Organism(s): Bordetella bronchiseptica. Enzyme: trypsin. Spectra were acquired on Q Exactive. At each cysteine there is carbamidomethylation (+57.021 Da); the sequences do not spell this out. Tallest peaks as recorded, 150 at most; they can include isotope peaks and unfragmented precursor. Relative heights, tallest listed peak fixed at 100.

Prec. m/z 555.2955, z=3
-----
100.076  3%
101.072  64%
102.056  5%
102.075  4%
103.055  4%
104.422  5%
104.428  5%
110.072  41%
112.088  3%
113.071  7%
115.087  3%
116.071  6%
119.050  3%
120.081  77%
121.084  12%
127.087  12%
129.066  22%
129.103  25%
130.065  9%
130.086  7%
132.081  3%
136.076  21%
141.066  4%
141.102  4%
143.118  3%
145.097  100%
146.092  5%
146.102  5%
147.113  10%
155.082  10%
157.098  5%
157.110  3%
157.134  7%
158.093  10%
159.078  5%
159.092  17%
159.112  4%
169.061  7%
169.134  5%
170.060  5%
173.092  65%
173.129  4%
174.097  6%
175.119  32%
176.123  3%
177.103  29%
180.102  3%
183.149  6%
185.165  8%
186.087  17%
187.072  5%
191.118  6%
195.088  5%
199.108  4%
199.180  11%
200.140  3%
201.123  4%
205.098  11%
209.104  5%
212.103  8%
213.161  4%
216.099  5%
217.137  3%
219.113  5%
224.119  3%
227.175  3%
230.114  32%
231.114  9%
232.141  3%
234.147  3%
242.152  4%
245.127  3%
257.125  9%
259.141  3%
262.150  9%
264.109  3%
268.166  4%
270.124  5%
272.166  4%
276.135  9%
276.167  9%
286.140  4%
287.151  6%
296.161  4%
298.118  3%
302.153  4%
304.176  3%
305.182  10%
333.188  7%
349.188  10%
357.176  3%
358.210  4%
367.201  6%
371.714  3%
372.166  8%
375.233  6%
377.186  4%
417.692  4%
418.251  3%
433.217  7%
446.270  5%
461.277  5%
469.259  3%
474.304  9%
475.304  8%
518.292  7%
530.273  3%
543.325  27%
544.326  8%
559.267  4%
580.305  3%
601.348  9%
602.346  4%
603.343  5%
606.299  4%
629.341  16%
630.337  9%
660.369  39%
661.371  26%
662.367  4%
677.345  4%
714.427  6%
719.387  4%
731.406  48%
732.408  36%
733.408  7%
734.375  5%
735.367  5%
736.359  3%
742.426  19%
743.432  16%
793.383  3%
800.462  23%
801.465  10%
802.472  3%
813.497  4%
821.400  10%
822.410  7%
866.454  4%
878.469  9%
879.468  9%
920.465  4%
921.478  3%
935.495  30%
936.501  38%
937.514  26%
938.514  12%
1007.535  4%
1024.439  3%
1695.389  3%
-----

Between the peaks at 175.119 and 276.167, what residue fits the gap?
The gap comes to 101.048. The residue that fits is threonine (T), residue mass 101.048.

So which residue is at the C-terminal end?
R (arginine).

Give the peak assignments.
175.119 y1 +R | 276.167 y2 +T | 333.188 y3 +G | 446.270 y4 +L | 543.325 y5 +P | 272.166 y5++ | 800.462 y8 +GSI | 129.066 b2 +AG | 257.125 b3 +Q | 157.110 y1-H2O | 158.093 y1-NH3 | 259.141 y2-NH3 | 101.072 a2 | 268.166 internal-PLG | 372.166 internal-GQW | 110.072 imm(H) | 112.088 imm(R-NH3) | 159.092 imm(W) | 102.075 a2 13C | 176.123 y1 13C | 544.326 y5 13C | 801.465 y8 13C | 802.472 y8 13C2

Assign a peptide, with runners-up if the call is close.
AGQWGQVHGSIPLGTR 0.99

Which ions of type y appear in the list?
y1, y2, y3, y4, y5 and y8.